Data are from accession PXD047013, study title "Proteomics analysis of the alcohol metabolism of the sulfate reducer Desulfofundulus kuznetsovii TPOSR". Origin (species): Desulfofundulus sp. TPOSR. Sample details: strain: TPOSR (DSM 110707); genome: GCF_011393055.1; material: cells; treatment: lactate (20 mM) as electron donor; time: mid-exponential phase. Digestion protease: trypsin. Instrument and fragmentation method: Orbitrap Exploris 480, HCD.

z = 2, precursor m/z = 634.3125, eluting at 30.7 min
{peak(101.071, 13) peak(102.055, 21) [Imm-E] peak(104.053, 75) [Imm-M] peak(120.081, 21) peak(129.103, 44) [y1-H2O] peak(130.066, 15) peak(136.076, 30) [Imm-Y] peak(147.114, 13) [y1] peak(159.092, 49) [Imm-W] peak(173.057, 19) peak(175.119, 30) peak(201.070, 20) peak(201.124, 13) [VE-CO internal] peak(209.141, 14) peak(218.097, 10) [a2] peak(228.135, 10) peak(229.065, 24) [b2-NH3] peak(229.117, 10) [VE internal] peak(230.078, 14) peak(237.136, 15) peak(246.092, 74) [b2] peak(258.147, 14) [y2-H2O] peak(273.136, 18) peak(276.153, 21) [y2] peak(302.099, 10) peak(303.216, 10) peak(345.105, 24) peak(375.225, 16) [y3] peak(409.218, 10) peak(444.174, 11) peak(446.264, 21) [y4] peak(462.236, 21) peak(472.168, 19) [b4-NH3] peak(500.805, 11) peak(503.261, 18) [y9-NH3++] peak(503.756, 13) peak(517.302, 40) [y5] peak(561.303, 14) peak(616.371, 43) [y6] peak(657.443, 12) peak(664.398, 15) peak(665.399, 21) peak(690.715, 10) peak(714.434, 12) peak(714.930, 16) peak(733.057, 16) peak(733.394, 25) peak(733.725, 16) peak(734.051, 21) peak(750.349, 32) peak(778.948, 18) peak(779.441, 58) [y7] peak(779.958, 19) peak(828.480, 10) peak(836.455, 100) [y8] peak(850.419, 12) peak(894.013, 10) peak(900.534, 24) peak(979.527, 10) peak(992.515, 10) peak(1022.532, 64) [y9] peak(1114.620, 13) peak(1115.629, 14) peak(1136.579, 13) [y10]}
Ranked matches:
1. MNWGYVAAVEK | secure, 99%
Modifications: none
Mass error: +3.0 ppm
Intensity explained: 55%